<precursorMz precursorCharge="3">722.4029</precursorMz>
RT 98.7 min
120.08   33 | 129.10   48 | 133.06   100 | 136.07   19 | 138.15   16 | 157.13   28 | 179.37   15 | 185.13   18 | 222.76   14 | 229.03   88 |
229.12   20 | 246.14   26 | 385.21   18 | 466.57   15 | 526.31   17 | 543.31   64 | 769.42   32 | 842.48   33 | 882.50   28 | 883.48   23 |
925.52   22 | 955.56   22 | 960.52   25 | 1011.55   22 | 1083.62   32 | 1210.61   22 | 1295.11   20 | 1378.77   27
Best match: KAETLPEIEAQLAQRVAALN, 90%
Elemental formula: C94H161N27O31
Mass error: +0.8 ppm
Matched intensity: 61%
Source protein: Liprin-alpha-3 (PPFIA3, O75145)
Taxon: Homo sapiens
Observed mass: 2164.187 Da
Marked peaks:
m/z 133.06: y1
m/z 157.13: internal LA-CO
m/z 185.13: internal LA
m/z 229.12: y2-NH3
m/z 246.14: y2
m/z 385.21: b7^2
m/z 543.31: b5
m/z 769.42: b7
m/z 842.48: y8
m/z 882.50: b8
m/z 955.56: y9
m/z 960.52: b18^2
m/z 1011.55: b9
m/z 1083.62: y10
m/z 1210.61: b11
m/z 1378.77: y13-H2O

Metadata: Species: Homo sapiens. Sample details: material: frontal cortex; clinical group: Alzheimer's disease. The protease used was Lys-N. Instrument: Orbitrap Eclipse (fragmentation by HCD).